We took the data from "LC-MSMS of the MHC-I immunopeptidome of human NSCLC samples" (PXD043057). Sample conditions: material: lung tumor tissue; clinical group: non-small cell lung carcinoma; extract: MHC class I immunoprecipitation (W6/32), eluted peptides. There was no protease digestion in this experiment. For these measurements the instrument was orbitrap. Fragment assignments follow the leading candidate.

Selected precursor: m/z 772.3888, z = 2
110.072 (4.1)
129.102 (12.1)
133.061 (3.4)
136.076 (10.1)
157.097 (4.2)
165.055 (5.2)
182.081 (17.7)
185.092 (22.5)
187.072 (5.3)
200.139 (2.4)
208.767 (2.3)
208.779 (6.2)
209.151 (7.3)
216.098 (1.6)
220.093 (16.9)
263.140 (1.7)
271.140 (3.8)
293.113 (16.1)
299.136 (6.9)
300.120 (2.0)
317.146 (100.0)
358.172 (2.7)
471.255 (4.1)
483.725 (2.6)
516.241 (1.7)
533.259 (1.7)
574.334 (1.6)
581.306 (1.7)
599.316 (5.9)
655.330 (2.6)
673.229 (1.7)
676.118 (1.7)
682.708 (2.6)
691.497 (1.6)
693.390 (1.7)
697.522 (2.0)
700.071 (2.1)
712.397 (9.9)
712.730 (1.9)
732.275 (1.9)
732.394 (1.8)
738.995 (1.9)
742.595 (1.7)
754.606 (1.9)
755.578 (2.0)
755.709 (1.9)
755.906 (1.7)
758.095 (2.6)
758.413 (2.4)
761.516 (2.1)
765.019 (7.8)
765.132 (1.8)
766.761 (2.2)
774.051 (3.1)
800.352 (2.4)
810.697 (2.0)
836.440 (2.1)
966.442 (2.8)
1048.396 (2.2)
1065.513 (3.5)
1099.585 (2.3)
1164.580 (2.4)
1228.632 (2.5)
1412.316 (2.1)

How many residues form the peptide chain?
The peptide is 15 residues long.

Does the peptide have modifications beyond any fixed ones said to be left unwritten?
No, nothing to report.

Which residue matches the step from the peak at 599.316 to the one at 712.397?
Spacing 113.081 -> leucine or isoleucine (L/I), residue mass 113.084.

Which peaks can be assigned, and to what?
133.061 [y1], 220.093 [y2], 317.146 [y3], 516.241 [y5], 471.255 [b5], 599.316 [b6], 712.397 [b7], 299.136 [y3-H2O], 300.120 [y3-NH3], 581.306 [b6-H2O], 157.097 [PS-CO internal], 185.092 [PS internal], 216.098 [SQ internal], 271.140 [QAA internal], 358.172 [SQAA internal]

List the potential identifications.
1. ISQAAQLSTQAQPSN - 99%

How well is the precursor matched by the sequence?
The calculated m/z comes out at 772.3892, for an error of -0.5 ppm.

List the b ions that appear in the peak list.
b5, b6 and b7.